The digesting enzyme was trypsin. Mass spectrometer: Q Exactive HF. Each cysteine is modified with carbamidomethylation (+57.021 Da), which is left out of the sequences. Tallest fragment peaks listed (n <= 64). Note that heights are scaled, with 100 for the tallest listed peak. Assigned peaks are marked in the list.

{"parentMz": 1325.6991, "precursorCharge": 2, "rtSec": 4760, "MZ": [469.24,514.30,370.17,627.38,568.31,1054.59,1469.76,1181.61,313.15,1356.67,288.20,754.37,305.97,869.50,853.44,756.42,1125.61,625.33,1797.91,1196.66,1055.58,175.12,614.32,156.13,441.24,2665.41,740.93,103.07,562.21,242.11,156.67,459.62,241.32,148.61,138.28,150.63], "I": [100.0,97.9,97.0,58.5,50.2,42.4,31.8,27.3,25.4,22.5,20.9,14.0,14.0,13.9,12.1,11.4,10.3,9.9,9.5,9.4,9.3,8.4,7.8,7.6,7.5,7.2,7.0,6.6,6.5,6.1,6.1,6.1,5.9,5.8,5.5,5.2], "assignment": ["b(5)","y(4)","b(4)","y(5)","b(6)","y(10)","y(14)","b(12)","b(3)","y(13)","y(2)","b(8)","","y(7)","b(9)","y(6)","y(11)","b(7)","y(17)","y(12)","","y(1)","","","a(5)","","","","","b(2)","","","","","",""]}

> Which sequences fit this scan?
(+42.01)-AQAGVVGEVTQVLCAAGGALELPELR (near certain)

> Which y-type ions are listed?
y1, y2, y4, y5, y6, y7, y10, y11, y12, y13, y14 and y17.

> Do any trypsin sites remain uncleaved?
Missed cleavages: none.